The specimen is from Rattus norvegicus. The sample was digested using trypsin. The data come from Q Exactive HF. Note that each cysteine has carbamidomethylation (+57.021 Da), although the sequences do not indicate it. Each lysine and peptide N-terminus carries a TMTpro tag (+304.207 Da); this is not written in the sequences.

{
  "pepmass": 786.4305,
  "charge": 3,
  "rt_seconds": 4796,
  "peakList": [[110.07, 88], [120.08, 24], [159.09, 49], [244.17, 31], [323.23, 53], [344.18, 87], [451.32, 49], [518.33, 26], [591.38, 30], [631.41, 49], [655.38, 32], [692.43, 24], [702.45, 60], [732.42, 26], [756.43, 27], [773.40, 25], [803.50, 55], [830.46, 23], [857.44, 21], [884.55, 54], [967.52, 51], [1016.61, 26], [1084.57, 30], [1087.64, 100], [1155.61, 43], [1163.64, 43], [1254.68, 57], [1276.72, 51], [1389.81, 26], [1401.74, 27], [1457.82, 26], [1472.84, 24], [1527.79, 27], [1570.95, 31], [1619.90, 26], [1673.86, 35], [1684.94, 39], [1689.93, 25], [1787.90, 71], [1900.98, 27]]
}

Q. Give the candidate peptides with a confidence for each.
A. AAALATVNAWAEQTGM[+15.9949]K (very high)

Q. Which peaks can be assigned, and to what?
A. 159.09: imm(W); 451.32: y1; 518.33: b3; 591.38: y3-CH4SO; 631.41: b4; 655.38: y3; 692.43: y4-CH4SO; 702.45: b5; 756.43: y4; 803.50: b6; 884.55: b7-H2O; 1016.61: b8; 1084.57: y7; 1087.64: b9

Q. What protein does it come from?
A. Cytoskeleton-associated protein 5 (Ckap5, A0A8I6ALB1), residues 959 to 975.

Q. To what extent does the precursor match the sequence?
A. By calculation the m/z is 786.4308, which means an error of -0.4 ppm.